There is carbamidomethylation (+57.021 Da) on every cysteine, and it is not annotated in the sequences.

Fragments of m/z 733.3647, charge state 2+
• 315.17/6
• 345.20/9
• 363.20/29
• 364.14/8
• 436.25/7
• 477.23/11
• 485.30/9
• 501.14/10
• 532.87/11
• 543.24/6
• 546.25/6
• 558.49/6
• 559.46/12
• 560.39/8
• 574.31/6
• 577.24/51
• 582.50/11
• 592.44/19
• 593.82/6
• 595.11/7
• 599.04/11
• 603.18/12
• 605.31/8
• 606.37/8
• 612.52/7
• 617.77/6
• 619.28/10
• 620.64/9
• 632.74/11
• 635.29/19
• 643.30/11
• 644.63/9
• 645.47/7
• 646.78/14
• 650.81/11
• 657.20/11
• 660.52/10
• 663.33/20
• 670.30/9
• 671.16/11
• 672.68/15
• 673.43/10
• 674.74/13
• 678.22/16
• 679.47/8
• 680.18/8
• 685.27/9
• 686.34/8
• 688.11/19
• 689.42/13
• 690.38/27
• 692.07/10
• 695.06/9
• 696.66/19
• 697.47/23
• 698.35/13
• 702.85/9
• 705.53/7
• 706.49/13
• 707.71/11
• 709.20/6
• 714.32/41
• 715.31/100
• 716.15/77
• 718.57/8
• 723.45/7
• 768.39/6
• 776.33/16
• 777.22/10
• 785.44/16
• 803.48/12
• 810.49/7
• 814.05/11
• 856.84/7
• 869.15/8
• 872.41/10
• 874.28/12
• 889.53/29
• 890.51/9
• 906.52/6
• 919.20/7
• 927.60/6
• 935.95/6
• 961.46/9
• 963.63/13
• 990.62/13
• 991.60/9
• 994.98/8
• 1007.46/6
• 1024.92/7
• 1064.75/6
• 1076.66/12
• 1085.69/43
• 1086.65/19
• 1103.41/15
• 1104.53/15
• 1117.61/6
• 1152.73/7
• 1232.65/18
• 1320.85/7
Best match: [Formyl]-GSAASTCILTIESK (good)
Error: +1.3 ppm; Bonds covered: 9 of 13; From protein: Nexilin (NEXN, Q0ZGT2); Taxon: Homo sapiens; Measured neutral mass: 1464.715 Da; Stretches of unproven order: G1-A4, S13-K14
Explained peaks:
b4	315.17
y3-H2O	345.20
y3	363.20
y3 isotope	364.14
b6-H2O	485.30
y9 2+	532.87
y5	577.24
b7	663.33
y6	690.38
b8	776.33
b8 isotope	777.22
y7-H2O	785.44
y7	803.48
b9	889.53
b9 isotope	890.51
y8	963.63
b10	990.62
b10 isotope	991.60
y9	1064.75
b11-H2O	1085.69
b11-H2O isotope	1086.65
b11	1103.41
b12	1232.65

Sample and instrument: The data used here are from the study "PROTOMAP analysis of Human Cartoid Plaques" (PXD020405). The sample analysed here came from Homo sapiens. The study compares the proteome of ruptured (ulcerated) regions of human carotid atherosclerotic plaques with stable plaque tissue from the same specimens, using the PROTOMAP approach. Sample details: material: carotid atherosclerotic plaque tissue; clinical group: carotid atherosclerosis; method: SDS-PAGE in-gel tryptic digest, label-free LC-MS/MS; fraction: gel band 6. Protease: trypsin. Note that fragmentation was by CID. The fragment scans are low resolution (about ±0.5 m/z).